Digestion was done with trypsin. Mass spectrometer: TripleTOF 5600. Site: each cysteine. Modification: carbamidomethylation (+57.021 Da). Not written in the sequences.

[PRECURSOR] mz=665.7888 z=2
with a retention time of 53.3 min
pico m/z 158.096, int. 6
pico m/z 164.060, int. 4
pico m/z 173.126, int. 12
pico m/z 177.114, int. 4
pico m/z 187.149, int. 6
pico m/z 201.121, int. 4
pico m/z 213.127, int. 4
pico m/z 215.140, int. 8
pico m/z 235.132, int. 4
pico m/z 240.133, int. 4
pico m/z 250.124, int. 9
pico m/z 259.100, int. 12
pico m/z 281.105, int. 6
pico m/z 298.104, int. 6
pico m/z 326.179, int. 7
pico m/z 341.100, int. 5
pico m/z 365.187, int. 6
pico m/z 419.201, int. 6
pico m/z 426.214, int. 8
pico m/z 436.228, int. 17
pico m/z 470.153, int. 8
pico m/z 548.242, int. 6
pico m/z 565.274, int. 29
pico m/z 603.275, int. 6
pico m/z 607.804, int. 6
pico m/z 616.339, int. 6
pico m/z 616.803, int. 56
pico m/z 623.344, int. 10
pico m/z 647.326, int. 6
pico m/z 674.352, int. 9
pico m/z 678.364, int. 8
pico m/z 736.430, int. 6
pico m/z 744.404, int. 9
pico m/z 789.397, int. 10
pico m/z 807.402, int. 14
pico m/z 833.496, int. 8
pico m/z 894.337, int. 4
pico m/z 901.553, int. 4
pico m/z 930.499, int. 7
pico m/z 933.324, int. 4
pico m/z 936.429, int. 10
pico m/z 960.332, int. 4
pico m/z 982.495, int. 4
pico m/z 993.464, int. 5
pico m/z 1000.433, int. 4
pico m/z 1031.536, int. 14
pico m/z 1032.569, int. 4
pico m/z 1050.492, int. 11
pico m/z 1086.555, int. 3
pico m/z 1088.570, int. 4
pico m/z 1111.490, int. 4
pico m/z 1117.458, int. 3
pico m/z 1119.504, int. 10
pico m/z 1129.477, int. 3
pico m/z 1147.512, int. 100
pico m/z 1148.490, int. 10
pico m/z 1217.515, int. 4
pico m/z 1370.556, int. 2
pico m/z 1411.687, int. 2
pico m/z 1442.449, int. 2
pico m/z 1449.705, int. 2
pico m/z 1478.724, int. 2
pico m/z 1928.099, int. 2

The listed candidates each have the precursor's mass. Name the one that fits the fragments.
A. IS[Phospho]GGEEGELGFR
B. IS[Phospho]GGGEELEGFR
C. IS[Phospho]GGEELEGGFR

The answer is IS[Phospho]GGEELEGGFR, option C. Looking at matched b and y ions, we get 5 for A, 3 for B and 7 for C.

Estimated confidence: 99%
Explained peaks:
prec-H3PO4++ 616.803
y5 565.274
y4 436.228
y7 807.402
y10 1050.492
y7-H2O 789.397
y8 936.429
y11-H3PO4 1119.504
y6 678.364
y4-NH3 419.201
y5-NH3 548.242
y9 993.464
b3-H3PO4 240.133